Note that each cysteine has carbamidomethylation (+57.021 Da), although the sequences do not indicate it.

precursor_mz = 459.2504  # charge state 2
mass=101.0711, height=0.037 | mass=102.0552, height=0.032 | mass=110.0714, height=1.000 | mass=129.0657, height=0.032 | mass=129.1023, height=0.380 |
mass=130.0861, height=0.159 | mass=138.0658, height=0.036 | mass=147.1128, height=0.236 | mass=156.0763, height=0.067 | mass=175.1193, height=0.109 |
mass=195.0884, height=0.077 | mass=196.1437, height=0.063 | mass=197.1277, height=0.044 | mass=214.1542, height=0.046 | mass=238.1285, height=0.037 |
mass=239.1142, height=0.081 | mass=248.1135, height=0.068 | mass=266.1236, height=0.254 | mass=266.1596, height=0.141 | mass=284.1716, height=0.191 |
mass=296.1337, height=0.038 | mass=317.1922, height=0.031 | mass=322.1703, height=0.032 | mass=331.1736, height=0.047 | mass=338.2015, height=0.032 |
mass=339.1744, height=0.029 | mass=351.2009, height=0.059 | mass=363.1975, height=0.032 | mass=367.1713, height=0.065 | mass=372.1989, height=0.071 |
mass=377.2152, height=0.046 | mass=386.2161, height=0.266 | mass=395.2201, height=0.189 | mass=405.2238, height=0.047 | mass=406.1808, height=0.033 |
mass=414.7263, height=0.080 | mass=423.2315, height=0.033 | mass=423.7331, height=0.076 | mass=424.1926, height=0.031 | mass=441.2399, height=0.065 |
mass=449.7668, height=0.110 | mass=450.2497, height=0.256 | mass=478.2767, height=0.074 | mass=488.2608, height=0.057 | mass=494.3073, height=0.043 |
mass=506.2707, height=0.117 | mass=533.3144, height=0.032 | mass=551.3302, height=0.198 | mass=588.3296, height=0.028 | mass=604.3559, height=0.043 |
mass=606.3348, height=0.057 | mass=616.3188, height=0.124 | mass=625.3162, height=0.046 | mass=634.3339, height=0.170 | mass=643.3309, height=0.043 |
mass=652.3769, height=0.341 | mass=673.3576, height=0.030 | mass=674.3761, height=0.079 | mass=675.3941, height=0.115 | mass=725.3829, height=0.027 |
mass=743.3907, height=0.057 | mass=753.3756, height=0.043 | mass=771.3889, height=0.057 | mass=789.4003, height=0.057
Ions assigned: 147.1128: y1+ +K, 284.1716: y2+ +H, 494.3073: y4+ +PL, 551.3302: y5+ +G, 652.3769: y6+ +T, 395.2201: y7++ +H, 423.7331: y8++ +G, 129.0657: b2+ +AG, 266.1236: b3+ +H, 367.1713: b4+ +T, 424.1926: b5+ +G, 634.3339: b7+ +PL, 771.3889: b8+ +H, 129.1023: y1-H2O+, 130.0861: y1-NH3+, 266.1596: y2-H2O+, 386.2161: y7-H2O++, 414.7263: y8-H2O++, 248.1135: b3-H2O+, 406.1808: b5-H2O+, 616.3188: b7-H2O+, 753.3756: b8-H2O+, 101.0711: a2+, 238.1285: a3+, 339.1744: a4+, 606.3348: a7+, 743.3907: a8+, 450.2497: p-H2O++, 195.0884: int(GH), 239.1142: int(HT), 296.1337: int(GHT), 405.2238: int(GPLH), 110.0714: Imm-H
Proposed peptide: AGHTGPLHK
Posterior probability: 99%
Calculated monoisotopic mass: 916.4879 Da; Precursor error: -1.8 ppm; Explained intensity: 74%; Source protein: Angiotensin-converting enzyme (Ace, P09470); Residues: 1151-1159; Organism: Mus musculus; Peptide ends: one end was not made by the enzyme; Residues whose order the peaks leave open: P6-L7

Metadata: This one is from Mus musculus. Experimental condition: genotype: wild type; material: lung; extract: integral membrane fraction (carbonate-extracted); time: adult. Proteins were cut into peptides with trypsin.